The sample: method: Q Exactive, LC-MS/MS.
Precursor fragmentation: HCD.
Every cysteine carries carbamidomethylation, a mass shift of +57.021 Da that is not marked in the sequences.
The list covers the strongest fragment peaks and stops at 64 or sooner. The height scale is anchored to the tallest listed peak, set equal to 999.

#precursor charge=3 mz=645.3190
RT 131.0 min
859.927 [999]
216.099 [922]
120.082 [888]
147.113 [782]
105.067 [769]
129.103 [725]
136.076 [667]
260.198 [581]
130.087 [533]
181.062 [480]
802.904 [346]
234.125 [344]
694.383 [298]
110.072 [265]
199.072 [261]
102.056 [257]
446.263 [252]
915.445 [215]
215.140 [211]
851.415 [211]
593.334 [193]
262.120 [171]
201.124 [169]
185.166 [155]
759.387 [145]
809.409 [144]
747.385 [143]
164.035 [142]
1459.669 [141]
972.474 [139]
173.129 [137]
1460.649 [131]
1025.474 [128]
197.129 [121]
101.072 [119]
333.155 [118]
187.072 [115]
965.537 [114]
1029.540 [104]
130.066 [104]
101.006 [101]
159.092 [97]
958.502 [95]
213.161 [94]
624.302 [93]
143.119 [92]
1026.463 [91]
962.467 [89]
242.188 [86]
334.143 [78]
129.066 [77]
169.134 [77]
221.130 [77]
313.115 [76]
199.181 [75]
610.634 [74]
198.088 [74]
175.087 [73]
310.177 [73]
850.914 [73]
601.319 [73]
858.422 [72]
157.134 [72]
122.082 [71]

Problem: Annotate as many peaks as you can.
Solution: 101.072 Q immonium, 102.056 E immonium, 120.082 F immonium, 129.103 y1-H2O, 130.087 y1-NH3, 136.076 Y immonium, 147.113 y1, 187.072 int. GE, 198.088 b2-H2O, 199.072 b2-NH3, 216.099 b2, 242.188 y2-H2O, 260.198 y2, 313.115 b3-NH3, 334.143 int. FGE, 446.263 y4, 593.334 y5, 694.383 y6, 759.387 y12^2, 802.904 y13^2, 809.409 y7, 850.914 y14-H2O^2, 851.415 y14-NH3^2, 859.927 y14^2, 915.445 y15-NH3^2, 962.467 b8, 972.474 y8

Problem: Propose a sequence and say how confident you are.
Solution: SQNSFRIEYDTFGELK - high

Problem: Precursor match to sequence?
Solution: Against the calculated m/z of 645.3145, the error is +6.9 ppm.

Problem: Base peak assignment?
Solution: What appears at m/z 859.927 is y14^2, namely the last 14 residues (NSFRIEYDTFGELK), charge 2+.